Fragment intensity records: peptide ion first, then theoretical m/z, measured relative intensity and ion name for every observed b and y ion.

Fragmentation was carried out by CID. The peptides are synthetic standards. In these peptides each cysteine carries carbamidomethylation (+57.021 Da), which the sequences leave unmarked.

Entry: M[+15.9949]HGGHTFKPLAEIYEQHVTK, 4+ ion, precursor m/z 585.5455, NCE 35
248.160	10	y2+
268.605	2	b5++
285.102	10	b2+
302.156	2	y7+++
319.129	3	b6++
347.229	10	y3+
371.198	3	y6++
392.663	3	b7++
398.534	3	b11+++
441.549	11	b12+++
444.238	3	y11+++
452.730	40	y7++
456.711	10	b8++
476.589	8	y12+++
479.243	18	b13+++
484.288	13	y4+
509.272	29	y8++
519.287	6	y13+++
533.598	11	b14+++
536.203	8	b5+
561.779	3	b10++
568.310	11	y14+++
573.793	8	y9++
576.612	100	b15+++
597.298	5	b11++
601.993	5	y15+++
609.312	5	y10++
612.346	23	y5+
619.298	6	b16+++
637.251	5	b6+
647.679	5	y16+++
661.819	42	b12++
664.984	34	b17+++
666.686	5	y17+++
685.693	76	y18+++
698.007	42	b18+++
714.380	58	y12++
718.361	53	b13++
731.690	53	b19+++
741.389	47	y6+
778.428	15	y13++
784.320	10	b7+
799.893	8	b14++
851.962	5	y14++
864.414	11	b15++
902.486	5	y15++
904.452	47	y7+
912.414	5	b8+
928.443	13	b16++
1017.536	5	y8+
1146.579	2	y9+

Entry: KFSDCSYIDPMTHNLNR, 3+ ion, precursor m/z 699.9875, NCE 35
201.627	1	y3++
276.171	1	b2+
289.162	2	y2+
327.178	3	y5++
377.701	8	y6++
402.246	4	y3+
443.222	4	y7++
478.230	9	b4+
491.748	100	y8++
516.289	12	y4+
549.261	6	y9++
558.737	2	b9++
605.803	3	y10++
607.263	5	b10++
638.260	2	b5+
653.348	15	y5+
687.335	2	y11++
723.307	1	b12++
725.292	2	b6+
730.851	3	y12++
754.395	24	y6+
791.837	3	b13++
810.867	23	y13++
848.858	1	b14++
868.380	4	y14++
885.436	5	y7+
888.356	7	b7+
905.400	2	b15++
911.896	23	y15++
962.422	2	b16++
982.489	15	y8+
985.430	51	y16++
1001.440	6	b8+
1097.516	6	y9+
1116.467	69	b9+
1210.600	1	y10+
1344.560	1	b11+

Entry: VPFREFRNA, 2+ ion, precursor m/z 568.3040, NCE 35
197.128	3	b2+
204.098	3	y2+
344.197	3	b3+
360.199	6	y3+
388.708	5	b6++
396.709	19	y6++
466.759	98	b7++
470.243	9	y7++
500.298	17	b4+
507.267	100	y4+
518.770	36	y8++
523.780	72	b8++
629.341	72	b5+
636.310	23	y5+
776.409	11	b6+
792.411	3	y6+
939.480	2	y7+

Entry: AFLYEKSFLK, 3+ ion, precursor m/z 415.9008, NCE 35
219.113	11	b2+
332.197	1	b3+
457.753	15	y7++
494.297	1	y4+
514.295	100	y8++
587.829	12	y9++

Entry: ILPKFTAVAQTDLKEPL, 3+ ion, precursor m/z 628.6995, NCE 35
227.175	4	b2+
229.155	12	y2+
358.197	4	y3+
408.229	4	y7++
435.776	2	b8++
452.323	2	b4+
471.295	4	b9++
472.258	6	y8++
486.292	6	y4+
507.777	6	y9++
535.324	8	b10++
557.311	6	y10++
585.848	29	b11++
592.830	5	y11++
599.392	11	b5+
643.354	6	y12++
700.439	9	b6+
714.403	9	y6+
716.888	5	y13++
763.951	10	b14++
771.476	7	b7+
780.935	2	y14++
815.451	10	y7+
828.472	100	b15++
829.462	32	y15++
870.545	5	b8+
876.998	17	b16++
886.004	3	y16++
941.582	4	b9+
943.509	2	y8+
1014.547	3	y9+

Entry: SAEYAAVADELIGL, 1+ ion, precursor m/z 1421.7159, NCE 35
692.325	6	b7+
730.398	1	y7+
763.362	5	b8+
829.467	2	y8+
878.389	3	b9+
900.504	2	y9+
971.541	2	y10+
1007.432	19	b10+
1120.516	65	b11+
1134.604	11	y11+
1233.600	100	b12+
1290.621	37	b13+

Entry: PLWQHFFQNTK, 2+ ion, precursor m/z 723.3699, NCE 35
211.144	6	b2+
248.160	6	y2+
362.203	14	y3+
397.223	26	b3+
405.208	5	b6++
461.233	12	y7++
478.742	2	b7++
490.262	14	y4+
525.282	25	b4+
542.772	4	b8++
599.793	14	b9++
618.301	85	y9++
637.330	52	y5+
650.317	11	b10++
662.341	41	b5+
674.844	59	y10++
784.399	67	y6+
809.409	33	b6+
921.458	100	y7+
956.478	25	b7+
1049.516	34	y8+
1084.536	26	b8+
1198.579	16	b9+
1235.596	34	y9+
1299.627	11	b10+
1348.680	2	y10+

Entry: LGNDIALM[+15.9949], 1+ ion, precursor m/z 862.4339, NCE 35
279.137	8	y2+
285.156	4	b3+
350.174	24	y3+
400.183	30	b4+
463.258	12	y4+
513.267	42	b5+
578.285	4	y5+
584.304	82	b6+
692.328	6	y6+
697.388	100	b7+
749.350	4	y7+

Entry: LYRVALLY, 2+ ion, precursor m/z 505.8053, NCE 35
182.081	47	y1+
277.155	2	b2+
295.165	59	y2+
358.726	7	b6++
408.249	7	y3+
415.268	34	b7++
433.256	9	b3+
449.263	2	y7++
479.286	2	y4+
532.324	3	b4+
578.355	4	y5+
603.361	14	b5+
716.445	50	b6+
734.456	6	y6+
829.529	100	b7+

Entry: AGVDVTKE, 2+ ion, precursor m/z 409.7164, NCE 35
129.066	11	b2+
148.060	40	y1+
228.134	30	b3+
276.155	18	y2+
296.153	4	y5++
336.190	12	b7++
343.161	32	b4+
345.687	63	y6++
374.198	9	y7++
377.203	50	y3+
442.230	37	b5+
476.271	30	y4+
543.277	27	b6+
591.298	100	y5+
671.372	82	b7+
690.367	22	y6+
747.388	9	y7+

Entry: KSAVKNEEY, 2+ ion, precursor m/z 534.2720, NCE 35
182.081	18	y1+
216.134	11	b2+
311.124	3	y2+
341.656	3	y5++
386.240	37	b4+
391.190	3	y6++
443.735	84	b8++
470.225	5	y8++
514.335	16	b5+
554.209	3	y4+
628.378	5	b6+
682.304	32	y5+
757.420	13	b7+
781.373	16	y6+
852.410	37	y7+
886.463	18	b8+
939.442	100	y8+

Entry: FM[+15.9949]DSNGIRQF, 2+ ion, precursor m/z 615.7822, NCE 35
294.145	9	y2+
295.111	22	b2+
410.138	16	b3+
411.217	5	y7++
450.246	100	y3+
469.213	15	b8++
497.170	12	b4+
533.243	53	b9++
542.248	35	y9++
563.330	14	y4+
620.352	11	y5+
668.234	5	b6+
734.394	22	y6+
781.319	15	b7+
821.426	24	y7+
936.453	80	y8+
937.420	58	b8+
1065.478	5	b9+
1083.489	3	y9+